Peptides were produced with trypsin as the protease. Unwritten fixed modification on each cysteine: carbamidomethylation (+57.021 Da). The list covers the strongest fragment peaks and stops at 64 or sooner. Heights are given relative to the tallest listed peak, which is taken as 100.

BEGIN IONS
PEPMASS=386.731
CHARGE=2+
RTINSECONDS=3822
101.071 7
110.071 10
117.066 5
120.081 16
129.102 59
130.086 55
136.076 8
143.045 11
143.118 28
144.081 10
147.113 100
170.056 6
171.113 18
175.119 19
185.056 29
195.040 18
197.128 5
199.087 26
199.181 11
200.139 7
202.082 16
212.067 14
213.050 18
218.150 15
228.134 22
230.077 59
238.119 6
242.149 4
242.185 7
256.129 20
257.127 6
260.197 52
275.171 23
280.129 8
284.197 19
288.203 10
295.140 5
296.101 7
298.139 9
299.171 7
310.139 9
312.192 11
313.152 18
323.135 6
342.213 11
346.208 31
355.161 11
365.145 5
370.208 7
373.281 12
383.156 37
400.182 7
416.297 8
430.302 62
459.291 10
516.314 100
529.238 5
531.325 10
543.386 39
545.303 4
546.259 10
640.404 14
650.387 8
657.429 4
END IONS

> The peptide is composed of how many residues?
A total of 7 residues.

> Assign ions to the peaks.
ion	m/z
y1	147.113
y2	260.197
y3	373.281
y4	430.302
y5	543.386
y6	657.429
b2	230.077
b4	400.182
y1-H2O	129.102
y1-NH3	130.086
y2-H2O	242.185
y6-NH3	640.404
b2-H2O	212.067
b2-NH3	213.050
b4-NH3	383.156
a2	202.082
int(LG-CO)	143.118
int(LG)	171.113
int(NL-CO)	200.139
int(NL)	228.134
int(LGI)	284.197

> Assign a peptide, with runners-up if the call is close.
DNLGIIK (99%)

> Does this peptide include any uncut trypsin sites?
Zero missed sites.

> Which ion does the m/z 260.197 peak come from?
The ion y2 gives the peak at m/z 260.197; it corresponds to the last 2 residues (IK), charge 1+.

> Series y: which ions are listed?
y1, y2, y3, y4, y5 and y6.

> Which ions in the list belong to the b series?
b2 and b4.